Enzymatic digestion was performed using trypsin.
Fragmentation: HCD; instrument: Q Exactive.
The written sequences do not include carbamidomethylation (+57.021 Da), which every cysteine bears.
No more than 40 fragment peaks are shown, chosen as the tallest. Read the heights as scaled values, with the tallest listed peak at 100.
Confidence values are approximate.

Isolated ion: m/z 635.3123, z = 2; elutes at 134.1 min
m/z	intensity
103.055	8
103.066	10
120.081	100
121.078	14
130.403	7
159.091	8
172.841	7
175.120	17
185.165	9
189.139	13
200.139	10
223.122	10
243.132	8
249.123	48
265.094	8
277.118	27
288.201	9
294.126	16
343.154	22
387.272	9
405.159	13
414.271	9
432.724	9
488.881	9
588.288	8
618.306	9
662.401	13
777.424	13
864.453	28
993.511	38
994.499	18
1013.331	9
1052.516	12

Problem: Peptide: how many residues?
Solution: It contains 10 residues.

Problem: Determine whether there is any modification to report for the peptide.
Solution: Modifications to report: none.

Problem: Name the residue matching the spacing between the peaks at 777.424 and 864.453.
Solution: Peak-to-peak difference 87.029; matches serine (S), residue mass 87.032.

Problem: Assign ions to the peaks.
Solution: 175.120 y1, 288.201 y2, 387.272 y3, 662.401 y5, 777.424 y6, 864.453 y7, 432.724 y7^2, 993.511 y8, 277.118 b2, 249.123 a2, 120.081 imm. F

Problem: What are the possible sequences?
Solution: FEESDFQVLR (99%)